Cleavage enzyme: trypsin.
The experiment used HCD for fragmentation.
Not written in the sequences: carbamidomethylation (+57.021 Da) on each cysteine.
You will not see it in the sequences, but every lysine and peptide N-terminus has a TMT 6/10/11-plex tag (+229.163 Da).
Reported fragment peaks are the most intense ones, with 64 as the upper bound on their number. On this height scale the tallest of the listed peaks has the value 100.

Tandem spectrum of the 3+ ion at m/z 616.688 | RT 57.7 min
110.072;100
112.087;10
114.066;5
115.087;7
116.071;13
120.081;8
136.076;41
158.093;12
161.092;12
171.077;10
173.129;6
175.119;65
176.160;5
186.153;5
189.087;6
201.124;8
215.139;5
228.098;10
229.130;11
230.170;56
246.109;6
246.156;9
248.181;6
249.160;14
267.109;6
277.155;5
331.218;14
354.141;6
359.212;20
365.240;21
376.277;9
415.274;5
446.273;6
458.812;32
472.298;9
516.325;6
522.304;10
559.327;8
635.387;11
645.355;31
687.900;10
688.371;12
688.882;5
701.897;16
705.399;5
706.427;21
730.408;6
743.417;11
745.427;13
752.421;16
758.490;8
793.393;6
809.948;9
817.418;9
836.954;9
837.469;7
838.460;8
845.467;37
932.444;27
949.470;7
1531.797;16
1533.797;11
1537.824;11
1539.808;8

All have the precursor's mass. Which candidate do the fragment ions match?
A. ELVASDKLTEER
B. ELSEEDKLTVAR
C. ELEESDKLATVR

It's B: ELSEEDKLTVAR. Series b and y, matched ions: 6 for A, 17 for B and 13 for C.

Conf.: 99%
Interpreted peaks: y(1) 175.119; y(2) 246.156; y(4) 446.273; y(6)^2 458.812; y(7)^2 516.325; y(10)^2 688.882; y(11)^2 745.427; b(1) 359.212; b(2) 472.298; b(3) 559.327; b(4) 688.371; b(5) 817.418; b(6) 932.444; b(7)^2 645.355; b(8)^2 701.897; b(9)^2 752.421; b(11)^2 837.469; y(1)-NH3 158.093; y(2)-NH3 229.130; b(9)-H2O^2 743.417; a(1) 331.218; imm(R-NH3) 112.087; cleaved tag 230.170